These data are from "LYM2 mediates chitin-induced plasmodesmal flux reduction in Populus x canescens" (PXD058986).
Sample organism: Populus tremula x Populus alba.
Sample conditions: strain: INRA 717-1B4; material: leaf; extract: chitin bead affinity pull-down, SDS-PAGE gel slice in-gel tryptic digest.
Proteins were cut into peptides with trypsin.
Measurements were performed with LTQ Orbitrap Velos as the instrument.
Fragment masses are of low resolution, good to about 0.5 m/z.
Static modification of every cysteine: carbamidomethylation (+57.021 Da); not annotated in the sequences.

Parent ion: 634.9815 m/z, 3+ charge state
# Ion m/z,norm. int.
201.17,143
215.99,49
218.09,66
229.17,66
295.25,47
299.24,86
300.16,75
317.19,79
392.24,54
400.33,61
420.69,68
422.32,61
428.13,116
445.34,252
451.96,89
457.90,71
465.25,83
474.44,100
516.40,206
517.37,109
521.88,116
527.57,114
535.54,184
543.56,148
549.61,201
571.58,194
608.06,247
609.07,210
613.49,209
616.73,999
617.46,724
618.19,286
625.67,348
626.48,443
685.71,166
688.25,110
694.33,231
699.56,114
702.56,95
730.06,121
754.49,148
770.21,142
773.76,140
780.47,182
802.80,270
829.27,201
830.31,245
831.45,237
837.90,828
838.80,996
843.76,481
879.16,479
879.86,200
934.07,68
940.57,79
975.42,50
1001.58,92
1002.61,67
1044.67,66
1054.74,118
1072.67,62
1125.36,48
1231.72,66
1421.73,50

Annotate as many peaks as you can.
201.17 [a2 or y2-NH3], 218.09 [y2], 229.17 [b2], 299.24 [y3-H2O], 317.19 [y3], 445.34 [y4], 451.96 [y9++], 516.40 [y5 or y10++], 694.33 [b14++], 702.56 [y7], 730.06 [b15++], 773.76 [y15++], 802.80 [y16++], 837.90 [y17++], 843.76 [b17++], 879.16 [b18++], 1001.58 [b10], 1002.61 [b10 isotope], 1072.67 [b11]

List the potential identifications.
DIAGTLATEEAEDAAQVAK
P(correct): 99%

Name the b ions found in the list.
b2, b10, b11, b14, b15, b17 and b18.